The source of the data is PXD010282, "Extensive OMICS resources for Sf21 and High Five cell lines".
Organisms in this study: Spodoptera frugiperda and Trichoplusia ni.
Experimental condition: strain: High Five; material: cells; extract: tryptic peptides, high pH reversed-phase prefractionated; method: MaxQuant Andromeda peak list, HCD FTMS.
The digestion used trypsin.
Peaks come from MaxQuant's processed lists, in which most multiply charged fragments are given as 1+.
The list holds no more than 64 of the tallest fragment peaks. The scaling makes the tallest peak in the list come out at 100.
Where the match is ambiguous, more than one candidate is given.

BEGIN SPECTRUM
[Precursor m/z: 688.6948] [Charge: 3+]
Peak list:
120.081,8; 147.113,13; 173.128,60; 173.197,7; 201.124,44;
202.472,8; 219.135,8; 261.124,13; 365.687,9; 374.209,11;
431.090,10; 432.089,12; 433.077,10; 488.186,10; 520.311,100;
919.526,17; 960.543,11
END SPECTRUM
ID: SLIINDNLDM[+15.9949]GTQLPYIK
Probability correct: 30%
Alternative assignments: SLIINDNLDM[+15.9949]GTQIPYIK - 30%
Leucine and isoleucine cannot be told apart here.
Annotation (first sequence):
y(1)	147.113
y(4)	520.311
y(8)	919.526
b(2)	201.124
a(2)	173.128
PY internal	261.124
LPY internal	374.209